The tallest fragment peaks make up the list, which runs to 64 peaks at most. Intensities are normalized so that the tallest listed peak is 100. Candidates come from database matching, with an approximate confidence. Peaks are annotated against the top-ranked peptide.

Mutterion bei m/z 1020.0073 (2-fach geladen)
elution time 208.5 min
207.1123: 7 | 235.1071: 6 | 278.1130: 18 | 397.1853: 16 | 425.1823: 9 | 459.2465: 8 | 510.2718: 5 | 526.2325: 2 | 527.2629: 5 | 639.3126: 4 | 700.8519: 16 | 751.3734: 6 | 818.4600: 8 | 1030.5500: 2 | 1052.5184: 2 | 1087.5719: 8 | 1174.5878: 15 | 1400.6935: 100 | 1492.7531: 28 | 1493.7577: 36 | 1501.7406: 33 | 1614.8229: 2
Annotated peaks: 459.2465 is y3, 818.4600 is y6, 1030.5500 is y8, 1087.5719 is y9, 1174.5878 is y10, 1400.6935 is y12, 700.8519 is y12^2, 1501.7406 is y13, 751.3734 is y13^2, 1614.8229 is y14, 278.1130 is b3, 425.1823 is b4, 639.3126 is b6, 397.1853 is a4
Best hit: GYGFITPESGPDLFVHFR (near certain)
Formula: C97H135N23O26; Share of listed intensity explained: 73%; Cleavages seen: 9 of 17; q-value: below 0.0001; Observed mass: 2038.000 Da; Residues whose order the peaks leave open: G1-G3, P7-E8, P11-D12, L13-V15, H16-R18

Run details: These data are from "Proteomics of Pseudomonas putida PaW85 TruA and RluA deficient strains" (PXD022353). In terms of species, the sample is from Pseudomonas putida KT2440. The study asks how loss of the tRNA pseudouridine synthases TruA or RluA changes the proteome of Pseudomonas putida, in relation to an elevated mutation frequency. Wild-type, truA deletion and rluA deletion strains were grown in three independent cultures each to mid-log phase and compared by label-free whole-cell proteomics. Recorded for this sample: strain: PaW85 (KT2440 isogenic); material: whole cells; genotype: truA deletion; medium: M9 glucose + casamino acids; time: mid-log phase. Peptides were generated by digestion with trypsin. The measurements were made on LTQ Orbitrap XL.